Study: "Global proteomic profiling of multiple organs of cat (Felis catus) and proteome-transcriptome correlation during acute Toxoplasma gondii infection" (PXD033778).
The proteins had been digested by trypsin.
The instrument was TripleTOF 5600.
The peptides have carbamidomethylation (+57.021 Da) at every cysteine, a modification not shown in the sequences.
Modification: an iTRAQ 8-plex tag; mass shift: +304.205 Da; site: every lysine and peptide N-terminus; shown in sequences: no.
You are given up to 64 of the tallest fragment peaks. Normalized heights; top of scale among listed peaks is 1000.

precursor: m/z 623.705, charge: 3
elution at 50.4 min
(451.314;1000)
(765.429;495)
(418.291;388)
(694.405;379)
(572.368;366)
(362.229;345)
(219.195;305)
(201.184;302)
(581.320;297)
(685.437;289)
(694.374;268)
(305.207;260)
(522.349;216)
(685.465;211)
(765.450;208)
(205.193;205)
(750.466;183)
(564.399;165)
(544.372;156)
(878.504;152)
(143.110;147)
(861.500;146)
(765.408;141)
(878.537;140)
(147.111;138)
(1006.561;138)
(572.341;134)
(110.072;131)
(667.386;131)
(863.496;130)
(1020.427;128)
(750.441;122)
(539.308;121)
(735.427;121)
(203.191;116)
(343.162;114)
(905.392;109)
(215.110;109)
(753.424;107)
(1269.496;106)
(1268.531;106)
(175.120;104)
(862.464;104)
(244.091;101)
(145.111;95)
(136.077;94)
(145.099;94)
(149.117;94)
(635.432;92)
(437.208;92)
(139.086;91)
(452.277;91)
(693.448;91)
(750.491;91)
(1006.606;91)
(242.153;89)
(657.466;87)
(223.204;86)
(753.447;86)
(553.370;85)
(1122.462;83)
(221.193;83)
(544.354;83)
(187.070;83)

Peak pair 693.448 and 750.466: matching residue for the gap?
The gap is 57.018, which matches glycine (G), residue mass 57.021.

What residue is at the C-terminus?
Lysine (K)

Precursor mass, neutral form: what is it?
1868.093 Da [(m/z − 1.00728) × 3].

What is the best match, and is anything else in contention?
FELALQLGELK
Conf.: 90%
Not ruled out: none close

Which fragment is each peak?
451.314 -> y_1; 452.277 -> b_1; 564.399 -> y_2; 581.320 -> b_2; 693.448 -> y_3; 694.405 -> b_3; 750.466 -> y_4; 765.450 -> b_4; 878.537 -> b_5; 1006.606 -> b_6

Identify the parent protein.
Coatomer subunit beta' (COPB2, A0ABI7XSD1), residues 645 to 655.

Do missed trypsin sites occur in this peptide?
Zero missed sites.

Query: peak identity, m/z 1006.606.
The signal at m/z 1006.606 corresponds to b_6, namely the first 6 residues (FELALQ), charge 1+.